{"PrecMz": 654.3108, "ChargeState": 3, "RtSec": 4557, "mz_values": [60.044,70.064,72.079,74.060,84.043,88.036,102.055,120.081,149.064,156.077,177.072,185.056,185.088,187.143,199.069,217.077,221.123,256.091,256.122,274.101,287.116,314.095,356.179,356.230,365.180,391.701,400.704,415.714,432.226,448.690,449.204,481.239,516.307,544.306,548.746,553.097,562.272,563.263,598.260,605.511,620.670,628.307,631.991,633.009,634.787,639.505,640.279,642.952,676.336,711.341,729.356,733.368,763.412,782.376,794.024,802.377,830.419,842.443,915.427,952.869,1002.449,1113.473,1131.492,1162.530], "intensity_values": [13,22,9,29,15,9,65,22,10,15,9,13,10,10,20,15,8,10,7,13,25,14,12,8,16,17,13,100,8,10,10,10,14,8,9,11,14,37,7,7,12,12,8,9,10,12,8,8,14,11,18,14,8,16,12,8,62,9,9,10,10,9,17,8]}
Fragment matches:
y1: 156.077
y2: 287.116
y4: 563.263
y6: 733.368
y7: 830.419
y7²⁺: 415.714
b4: 481.239
b5: 628.307
b6: 729.356
b6²⁺: 365.180
b7²⁺: 400.704
b9: 1002.449
b10: 1131.492
b6-H2O: 711.341
b6-H2O²⁺: 356.179
b7-H2O: 782.376
b8-H2O²⁺: 449.204
b10-H2O: 1113.473
int(ADS-H2O): 256.091
int(ADS): 274.101
Imm-S: 60.044
Imm-P: 70.064
Imm-T: 74.060
Imm-E-H2O: 84.043
Imm-E: 102.055
Imm-F: 120.081
Peptide matches:
- HTIEFTADSEPGIYLMH (very strong, 99%)
Mods: none | Chemical formula: C88H129N21O28S | Mass error: +3.5 ppm | Explained intensity: 60% | Bonds covered: 10 of 16 | Precursor neutral mass: 1959.911 Da

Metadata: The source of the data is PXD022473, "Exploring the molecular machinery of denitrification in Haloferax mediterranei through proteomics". Organism of origin: Haloferax mediterranei ATCC 33500. Recorded for this sample: strain: R-4 (ATCC 33500); material: membrane fraction (detergent micelles); genotype: wild type; treatment: anaerobic with 50 mM nitrate (denitrifying); time: 6 days anaerobic incubation; medium: 20% salt water with 0.5% yeast extract; extract: Triton X-100 solubilised membrane proteins; method: reversed-phase peptide LC, positive ESI QTOF, Auto MS/MS. Peptides were generated by digestion with trypsin. Fragmentation was done with CID.